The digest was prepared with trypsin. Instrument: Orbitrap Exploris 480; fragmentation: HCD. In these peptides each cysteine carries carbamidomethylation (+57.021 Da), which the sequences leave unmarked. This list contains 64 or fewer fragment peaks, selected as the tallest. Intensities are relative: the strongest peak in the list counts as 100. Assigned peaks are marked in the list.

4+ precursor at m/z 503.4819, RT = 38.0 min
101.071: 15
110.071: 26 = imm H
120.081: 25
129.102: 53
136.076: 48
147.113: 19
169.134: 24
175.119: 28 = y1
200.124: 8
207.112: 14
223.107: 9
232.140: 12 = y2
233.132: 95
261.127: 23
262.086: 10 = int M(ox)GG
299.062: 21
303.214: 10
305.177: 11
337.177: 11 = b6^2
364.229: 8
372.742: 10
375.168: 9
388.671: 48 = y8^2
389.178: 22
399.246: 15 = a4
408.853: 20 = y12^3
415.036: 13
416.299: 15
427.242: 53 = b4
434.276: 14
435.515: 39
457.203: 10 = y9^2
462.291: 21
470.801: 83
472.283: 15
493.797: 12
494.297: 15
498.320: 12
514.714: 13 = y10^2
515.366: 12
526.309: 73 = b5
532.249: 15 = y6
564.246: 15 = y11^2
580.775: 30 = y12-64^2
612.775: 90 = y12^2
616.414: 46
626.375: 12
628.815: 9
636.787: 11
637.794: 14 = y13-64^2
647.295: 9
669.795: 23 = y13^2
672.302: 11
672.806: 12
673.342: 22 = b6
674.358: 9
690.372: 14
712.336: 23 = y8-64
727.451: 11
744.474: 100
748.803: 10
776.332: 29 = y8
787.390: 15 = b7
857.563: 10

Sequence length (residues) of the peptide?
Length: 19 residues.

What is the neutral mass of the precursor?
2009.898 Da [(m/z − 1.00728) × 4].

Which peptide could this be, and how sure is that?
NRGVVM(ox)NPVDHPM(ox)GGGEGR (confidence 0.90)
Apparently also in the isolation window: M(ox)IQTVIKR (2+), giving 261.13 -> b2 | 303.21 -> y2 | 416.30 -> y3 | 515.37 -> y4 | 616.41 -> y5 | 744.47 -> y6